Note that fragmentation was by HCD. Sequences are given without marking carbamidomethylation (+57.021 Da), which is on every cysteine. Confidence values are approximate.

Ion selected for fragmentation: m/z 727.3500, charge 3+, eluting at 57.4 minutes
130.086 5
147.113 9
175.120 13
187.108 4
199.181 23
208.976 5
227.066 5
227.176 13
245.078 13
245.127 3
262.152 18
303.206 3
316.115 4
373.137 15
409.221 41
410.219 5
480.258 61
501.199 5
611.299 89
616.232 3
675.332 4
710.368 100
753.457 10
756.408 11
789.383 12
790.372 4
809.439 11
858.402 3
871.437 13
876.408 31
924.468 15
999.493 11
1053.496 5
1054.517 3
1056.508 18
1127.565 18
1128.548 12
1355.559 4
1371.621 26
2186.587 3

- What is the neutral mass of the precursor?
  2179.028 Da = 3 × (m/z − 1.00728).

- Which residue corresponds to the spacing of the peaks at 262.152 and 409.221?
  Between the peaks lies a gap of 147.069, matching phenylalanine (F), for which the residue mass is 147.068.

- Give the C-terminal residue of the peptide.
  It is arginine (R).

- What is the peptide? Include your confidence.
  [Gln->pyro-Glu]-QLPPHSIDQGAEDVVMAFSR
Confidence in the match: fairly confident, 90%

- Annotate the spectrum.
  y6 at 710.368 | y5 at 611.299 | y4 at 480.258 | y3 at 409.221 | b13 at 1371.621 | y2 at 262.152 | b10 at 1056.508 | y8 at 924.468 | internal-GAED at 373.137 | b8 at 871.437 | y1 at 175.120 | internal-ED at 245.078 | b9 at 999.493 | b7 at 756.408 | y7 at 809.439 | internal-ED-H2O at 227.066 | internal-AED at 316.115 | y2-NH3 at 245.127

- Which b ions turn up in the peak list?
  b7, b8, b9, b10 and b13.

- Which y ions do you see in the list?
  y1, y2, y3, y4, y5, y6, y7 and y8.

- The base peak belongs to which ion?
  Peak m/z 710.368 -> y6: the last 6 residues (VMAFSR), charge 1+.